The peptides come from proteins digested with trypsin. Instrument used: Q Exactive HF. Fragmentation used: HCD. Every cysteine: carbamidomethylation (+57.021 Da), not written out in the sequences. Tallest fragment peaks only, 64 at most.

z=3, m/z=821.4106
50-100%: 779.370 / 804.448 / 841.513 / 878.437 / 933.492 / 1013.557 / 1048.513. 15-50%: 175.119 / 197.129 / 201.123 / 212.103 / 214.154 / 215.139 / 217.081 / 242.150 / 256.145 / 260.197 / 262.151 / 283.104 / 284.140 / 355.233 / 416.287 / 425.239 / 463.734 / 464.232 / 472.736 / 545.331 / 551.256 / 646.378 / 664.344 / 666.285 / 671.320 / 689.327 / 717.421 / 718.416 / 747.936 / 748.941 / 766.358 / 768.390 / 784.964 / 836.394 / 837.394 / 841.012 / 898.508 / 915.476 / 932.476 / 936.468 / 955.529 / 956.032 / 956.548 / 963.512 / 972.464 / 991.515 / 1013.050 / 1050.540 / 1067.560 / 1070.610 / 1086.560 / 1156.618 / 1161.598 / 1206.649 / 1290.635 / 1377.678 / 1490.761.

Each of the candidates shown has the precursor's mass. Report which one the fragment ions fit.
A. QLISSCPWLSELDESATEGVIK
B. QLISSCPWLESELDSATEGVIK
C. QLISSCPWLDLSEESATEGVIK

A = QLISSCPWLSELDESATEGVIK. In terms of matched b and y ions, the counts are 16 for A, 13 for B and 13 for C.

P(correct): 99%
Annotated peaks: y2 at 260.197, y4 at 416.287, y5 at 545.331, y6 at 646.378, y7 at 717.421, y8 at 804.448, y9 at 933.492, y10 at 1048.513, y11 at 1161.598, y12 at 1290.635, y13 at 1377.678, y14 at 1490.761, b2 at 242.150, b3 at 355.233, b6 at 689.327, b8 at 972.464, y9-H2O at 915.476, y16-H2O^2 at 878.437, b4-NH3 at 425.239, b6-H2O at 671.320, a2 at 214.154, internal IS at 201.123, internal SE at 217.081, internal PW-CO at 256.145, internal PW at 284.140